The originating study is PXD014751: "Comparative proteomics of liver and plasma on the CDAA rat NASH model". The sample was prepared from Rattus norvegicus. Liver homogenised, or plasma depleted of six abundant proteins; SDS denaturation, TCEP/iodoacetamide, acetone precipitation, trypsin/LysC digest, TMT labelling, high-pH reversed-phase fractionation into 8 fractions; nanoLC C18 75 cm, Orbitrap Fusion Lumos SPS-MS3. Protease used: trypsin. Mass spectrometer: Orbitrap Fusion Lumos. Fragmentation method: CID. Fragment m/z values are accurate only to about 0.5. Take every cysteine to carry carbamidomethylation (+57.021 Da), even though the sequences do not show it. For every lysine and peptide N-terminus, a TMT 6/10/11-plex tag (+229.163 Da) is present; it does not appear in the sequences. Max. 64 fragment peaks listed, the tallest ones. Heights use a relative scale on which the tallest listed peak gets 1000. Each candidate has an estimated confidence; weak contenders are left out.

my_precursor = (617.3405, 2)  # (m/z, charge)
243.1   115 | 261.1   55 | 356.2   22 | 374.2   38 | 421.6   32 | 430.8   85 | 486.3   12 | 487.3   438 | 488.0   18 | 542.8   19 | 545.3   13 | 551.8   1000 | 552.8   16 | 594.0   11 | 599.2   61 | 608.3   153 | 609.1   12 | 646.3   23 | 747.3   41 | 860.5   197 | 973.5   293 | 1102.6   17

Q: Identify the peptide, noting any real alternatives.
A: DAETTLLEL
How sure: 99%

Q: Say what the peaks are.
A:
y(2)-H2O: 243.1
y(2): 261.1
y(3)-H2O: 356.2
y(3): 374.2
y(4): 487.3
b(3): 545.3
prec-H2O++: 608.3
b(4): 646.3
b(5): 747.3
b(6): 860.5
b(7): 973.5
b(8): 1102.6

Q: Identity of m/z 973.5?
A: m/z 973.5: b(7), the first 7 residues (DAETTLL), charge 1+.

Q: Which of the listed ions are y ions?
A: y2, y3 and y4.